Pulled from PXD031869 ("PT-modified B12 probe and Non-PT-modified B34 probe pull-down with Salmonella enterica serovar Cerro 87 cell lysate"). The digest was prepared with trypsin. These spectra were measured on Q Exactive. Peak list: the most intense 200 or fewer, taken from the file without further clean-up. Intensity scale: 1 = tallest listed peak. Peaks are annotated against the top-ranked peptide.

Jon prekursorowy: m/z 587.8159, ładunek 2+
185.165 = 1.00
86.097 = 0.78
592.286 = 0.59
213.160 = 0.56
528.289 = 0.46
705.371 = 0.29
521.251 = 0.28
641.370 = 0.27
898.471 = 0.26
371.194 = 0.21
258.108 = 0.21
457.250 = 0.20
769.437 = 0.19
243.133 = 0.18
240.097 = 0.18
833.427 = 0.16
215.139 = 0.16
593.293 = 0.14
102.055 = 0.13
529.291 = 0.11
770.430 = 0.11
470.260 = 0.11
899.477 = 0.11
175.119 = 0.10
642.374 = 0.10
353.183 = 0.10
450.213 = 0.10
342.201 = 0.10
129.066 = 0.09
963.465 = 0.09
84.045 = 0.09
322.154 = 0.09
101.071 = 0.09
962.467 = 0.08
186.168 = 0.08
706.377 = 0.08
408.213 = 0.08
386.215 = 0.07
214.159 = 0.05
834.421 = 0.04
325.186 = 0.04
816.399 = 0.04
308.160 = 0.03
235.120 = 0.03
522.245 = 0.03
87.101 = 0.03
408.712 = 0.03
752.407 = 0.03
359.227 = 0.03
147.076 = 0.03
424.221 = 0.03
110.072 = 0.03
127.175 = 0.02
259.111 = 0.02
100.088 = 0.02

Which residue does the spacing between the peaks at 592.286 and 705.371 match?
A gap of 113.085 fits leucine or isoleucine (L/I), residue mass 113.084.

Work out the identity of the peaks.
y1 175.119
y2 322.154
y3 450.213
y4 521.251
y5 592.286
y6 705.371
y7 833.427
y8 962.467
b2 213.160
b3 342.201
b4 470.260
y3-CH4SO 386.215
y4-CH4SO 457.250
y5-CH4SO 528.289
y6-CH4SO 641.370
y7-NH3 816.399
y8-CH4SO 898.471
a2 185.165
LE-CO internal 215.139
EQ-H2O internal 240.097
LE internal 243.133
EQ internal 258.108
LEQ-H2O internal 353.183
LEQ internal 371.194
E-H2O immonium 84.045
L/I immonium 86.097
Q immonium 101.071
E immonium 102.055
L/I immonium iso1 87.101
a2 iso1 186.168
EQ internal iso1 259.111
y5-CH4SO iso1 529.291
y5 iso1 593.293
y6-CH4SO iso1 642.374
y6 iso1 706.377
y8-CH4SO iso1 899.477
y8 iso1 963.465

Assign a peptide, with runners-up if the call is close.
VLEQIAAQM[+15.9949]R
ID confidence: 99%

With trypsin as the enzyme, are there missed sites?
None.

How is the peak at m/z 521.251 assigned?
The m/z 521.251 peak is y4, meaning the last 4 residues (AQMR), charge 1+.

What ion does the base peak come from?
That peak, m/z 185.165, is a2: the first 2 residues (VL), charge 1+, minus CO.

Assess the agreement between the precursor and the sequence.
Compared with the calculated m/z (587.8161), the error amounts to -0.3 ppm.